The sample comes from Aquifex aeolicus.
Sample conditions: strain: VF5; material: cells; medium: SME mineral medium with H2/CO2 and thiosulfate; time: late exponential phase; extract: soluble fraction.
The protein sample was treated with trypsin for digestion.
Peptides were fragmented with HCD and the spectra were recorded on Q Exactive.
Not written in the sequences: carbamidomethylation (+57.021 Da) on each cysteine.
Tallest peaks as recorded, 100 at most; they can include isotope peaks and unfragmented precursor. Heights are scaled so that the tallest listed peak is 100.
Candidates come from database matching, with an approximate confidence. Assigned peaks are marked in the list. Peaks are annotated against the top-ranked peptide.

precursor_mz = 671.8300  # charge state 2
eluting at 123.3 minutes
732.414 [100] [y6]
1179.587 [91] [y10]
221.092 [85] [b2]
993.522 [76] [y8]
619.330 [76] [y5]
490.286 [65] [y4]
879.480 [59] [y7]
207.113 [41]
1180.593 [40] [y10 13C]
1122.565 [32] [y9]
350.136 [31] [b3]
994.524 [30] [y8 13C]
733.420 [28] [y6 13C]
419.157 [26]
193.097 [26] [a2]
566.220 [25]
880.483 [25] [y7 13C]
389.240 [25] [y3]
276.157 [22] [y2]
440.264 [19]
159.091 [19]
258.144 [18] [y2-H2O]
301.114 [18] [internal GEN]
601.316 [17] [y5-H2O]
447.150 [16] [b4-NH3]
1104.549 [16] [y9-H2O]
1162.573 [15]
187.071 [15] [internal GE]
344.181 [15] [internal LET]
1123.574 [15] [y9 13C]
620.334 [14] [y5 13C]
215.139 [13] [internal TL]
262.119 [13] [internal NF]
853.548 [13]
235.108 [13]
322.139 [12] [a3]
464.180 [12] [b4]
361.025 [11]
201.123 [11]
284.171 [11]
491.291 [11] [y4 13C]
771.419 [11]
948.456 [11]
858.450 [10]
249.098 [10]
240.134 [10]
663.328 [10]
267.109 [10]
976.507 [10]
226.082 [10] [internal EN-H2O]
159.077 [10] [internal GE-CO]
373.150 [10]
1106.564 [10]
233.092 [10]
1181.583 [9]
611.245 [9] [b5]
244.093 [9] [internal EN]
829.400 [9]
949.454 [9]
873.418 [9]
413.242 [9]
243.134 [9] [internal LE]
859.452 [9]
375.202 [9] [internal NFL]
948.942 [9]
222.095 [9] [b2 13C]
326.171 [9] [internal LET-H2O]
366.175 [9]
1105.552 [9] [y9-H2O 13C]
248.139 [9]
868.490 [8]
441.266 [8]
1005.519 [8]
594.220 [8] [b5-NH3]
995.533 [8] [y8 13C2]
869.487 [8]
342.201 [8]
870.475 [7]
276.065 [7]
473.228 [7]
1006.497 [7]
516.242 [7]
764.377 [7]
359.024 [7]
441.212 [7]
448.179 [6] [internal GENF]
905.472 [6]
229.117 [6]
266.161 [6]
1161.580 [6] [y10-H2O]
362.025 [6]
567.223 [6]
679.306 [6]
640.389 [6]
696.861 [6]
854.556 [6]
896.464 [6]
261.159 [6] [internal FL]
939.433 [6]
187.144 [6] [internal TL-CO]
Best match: YGENFLETLEK
Match confidence: 0.99
Close rivals: none
Modifications: none; Molecular formula: C61H91N13O21; Monoisotopic mass: 1341.6452 Da; Matched intensity: 67%; Backbone bonds with an ion: 9 of 10; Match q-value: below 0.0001; Protein match: Putative thiamine-phosphate synthase 2 (thiE2, O67378); Species: Aquifex aeolicus; Neutral mass: 1341.645 Da
Another precursor seems to contribute: SFTFSPEELGVK, 2+, precursor 670.84. Ions: 235.11 (b2), 771.42 (y7), 858.45 (y8), 1005.52 (y9), 1106.56 (y10)